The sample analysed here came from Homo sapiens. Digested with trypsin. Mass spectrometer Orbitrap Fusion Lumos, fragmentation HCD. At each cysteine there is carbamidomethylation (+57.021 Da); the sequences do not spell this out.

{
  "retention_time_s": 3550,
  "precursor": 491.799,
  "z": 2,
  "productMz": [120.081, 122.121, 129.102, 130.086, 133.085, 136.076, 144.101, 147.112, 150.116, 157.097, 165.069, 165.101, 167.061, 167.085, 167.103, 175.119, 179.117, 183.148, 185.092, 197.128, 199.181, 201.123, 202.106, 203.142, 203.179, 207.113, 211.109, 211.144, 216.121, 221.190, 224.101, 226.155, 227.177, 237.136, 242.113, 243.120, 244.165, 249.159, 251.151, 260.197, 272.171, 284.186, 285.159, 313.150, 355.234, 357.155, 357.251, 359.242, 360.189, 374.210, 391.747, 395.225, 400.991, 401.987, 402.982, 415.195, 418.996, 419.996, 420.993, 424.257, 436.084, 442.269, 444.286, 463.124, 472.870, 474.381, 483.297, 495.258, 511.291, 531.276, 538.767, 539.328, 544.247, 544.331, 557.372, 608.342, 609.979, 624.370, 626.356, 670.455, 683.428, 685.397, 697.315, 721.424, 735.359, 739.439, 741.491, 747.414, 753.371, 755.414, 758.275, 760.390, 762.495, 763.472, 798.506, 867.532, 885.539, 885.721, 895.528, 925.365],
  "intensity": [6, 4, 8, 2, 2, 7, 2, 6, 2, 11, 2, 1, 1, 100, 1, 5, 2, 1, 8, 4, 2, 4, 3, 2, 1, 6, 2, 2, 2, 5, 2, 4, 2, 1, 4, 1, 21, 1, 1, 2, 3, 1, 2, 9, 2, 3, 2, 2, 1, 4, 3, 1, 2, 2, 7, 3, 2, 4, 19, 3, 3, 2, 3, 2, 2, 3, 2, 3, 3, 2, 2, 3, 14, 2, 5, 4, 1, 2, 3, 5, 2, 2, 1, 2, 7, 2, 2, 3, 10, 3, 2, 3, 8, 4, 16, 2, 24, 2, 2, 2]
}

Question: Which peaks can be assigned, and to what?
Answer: 129.102 y1-H2O, 130.086 y1-NH3, 147.112 y1, 157.097 a2, 185.092 b2, 224.101 b3-H2O, 226.155 y2-H2O, 242.113 b3, 244.165 y2, 285.159 a4, 313.150 b4, 355.234 internal GAIL, 357.251 y3, 444.286 y4, 539.328 b6, 557.372 y5, 608.342 b7-H2O, 626.356 b7, 670.455 y6, 721.424 b8-H2O, 739.439 b8, 741.491 y7, 798.506 y8, 867.532 y9-H2O, 885.539 y9

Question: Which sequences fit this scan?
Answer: PSGAILSLPK (prob. 0.99)

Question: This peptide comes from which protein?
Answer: ER membrane protein complex subunit 1 (EMC1, Q8N766), residues 866 to 875.